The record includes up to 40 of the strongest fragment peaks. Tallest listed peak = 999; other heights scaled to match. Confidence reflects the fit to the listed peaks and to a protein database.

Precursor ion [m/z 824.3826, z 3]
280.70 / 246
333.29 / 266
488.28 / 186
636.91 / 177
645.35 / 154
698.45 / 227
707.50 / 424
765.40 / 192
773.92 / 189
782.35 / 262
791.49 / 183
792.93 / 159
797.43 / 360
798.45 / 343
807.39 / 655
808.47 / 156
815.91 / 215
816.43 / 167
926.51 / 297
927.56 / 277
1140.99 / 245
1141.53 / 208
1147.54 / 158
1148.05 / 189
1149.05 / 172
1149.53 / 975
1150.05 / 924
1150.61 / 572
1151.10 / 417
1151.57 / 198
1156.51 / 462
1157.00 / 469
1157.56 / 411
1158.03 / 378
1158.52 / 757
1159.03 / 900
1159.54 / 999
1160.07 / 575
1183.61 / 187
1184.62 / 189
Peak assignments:
y4^2: 280.70
b3 +(tmtpro)-ETY: 698.45
b4 +V: 797.43
b5 +E: 926.51
b7 +QE: 1183.61
Best candidate: (tmtpro)-ETYVEQEQGENANDRNDR, probability 0.90
Precursor error: -0.9 ppm | Intensity explained: 9% | Backbone bonds with an ion: 5 of 17 | Protein: Exosome complex exonuclease RRP44 (DIS3, Q9Y2L1) | Protein positions: 130-147 | Neutral mass: 2470.126 Da

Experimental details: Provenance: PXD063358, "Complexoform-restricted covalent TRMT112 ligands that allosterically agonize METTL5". In terms of species, the sample is from Homo sapiens. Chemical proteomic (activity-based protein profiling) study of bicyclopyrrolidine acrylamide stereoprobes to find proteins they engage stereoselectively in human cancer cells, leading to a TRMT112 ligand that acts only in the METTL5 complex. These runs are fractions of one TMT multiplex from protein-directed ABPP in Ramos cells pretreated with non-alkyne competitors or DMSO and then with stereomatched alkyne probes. The proteins underwent trypsin digestion. Fragmentation used: CID. Fragment tolerance: 0.5 m/z.